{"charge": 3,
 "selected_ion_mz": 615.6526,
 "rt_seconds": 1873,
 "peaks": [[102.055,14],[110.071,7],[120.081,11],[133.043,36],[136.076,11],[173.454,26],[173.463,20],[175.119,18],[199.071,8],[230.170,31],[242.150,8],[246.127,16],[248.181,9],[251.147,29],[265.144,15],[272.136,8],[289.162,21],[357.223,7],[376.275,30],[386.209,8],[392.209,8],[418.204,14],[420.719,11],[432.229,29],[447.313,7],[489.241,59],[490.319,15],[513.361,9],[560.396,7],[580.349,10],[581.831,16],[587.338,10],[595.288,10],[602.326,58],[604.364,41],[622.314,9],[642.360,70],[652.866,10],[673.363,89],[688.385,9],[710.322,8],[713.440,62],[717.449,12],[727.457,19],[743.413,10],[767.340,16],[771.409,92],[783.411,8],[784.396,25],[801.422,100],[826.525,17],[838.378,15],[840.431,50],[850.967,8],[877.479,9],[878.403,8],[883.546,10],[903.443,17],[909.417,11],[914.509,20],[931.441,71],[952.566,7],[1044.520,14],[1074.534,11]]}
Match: (tmt)-DSPIQ(deam)C(cam)IQAIAENR (near certain)
PTMs: a TMT 6/10/11-plex tag on the N-terminus, deamidation on Q5 and carbamidomethylation on C6 | Share of listed intensity explained: 58% | Backbone bonds with an ion: 11 of 13 | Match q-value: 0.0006 | Protein match: Lactotransferrin (LTF, P02788) | Position in protein: 59-72 | Neutral mass: 1843.936 Da
Labelled peaks: 175.12 (y1), 289.16 (y2), 418.20 (y3), 489.24 (y4), 602.33 (y5), 673.36 (y6), 801.42 (y7), 914.51 (y8), 1074.53 (y9), 432.23 (b2), 642.36 (b4), 771.41 (b5), 931.44 (b6), 1044.52 (b7), 272.14 (y2-NH3), 783.41 (y7-H2O), 784.40 (y7-NH3), 392.21 (y7-H2O^2), 743.41 (a5), 903.44 (a6), 242.15 (IQ internal), 102.06 (Imm-E), 133.04 (Imm-C(cam)), 230.17 (cleaved tag)

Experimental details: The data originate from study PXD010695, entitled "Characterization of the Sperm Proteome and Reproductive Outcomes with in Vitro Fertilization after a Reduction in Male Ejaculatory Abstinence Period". Sample species: Homo sapiens. The sample: material: sperm from semen; clinical group: normal. Digestion enzyme: trypsin. Fragment spectra were generated by HCD and measured on Orbitrap Fusion.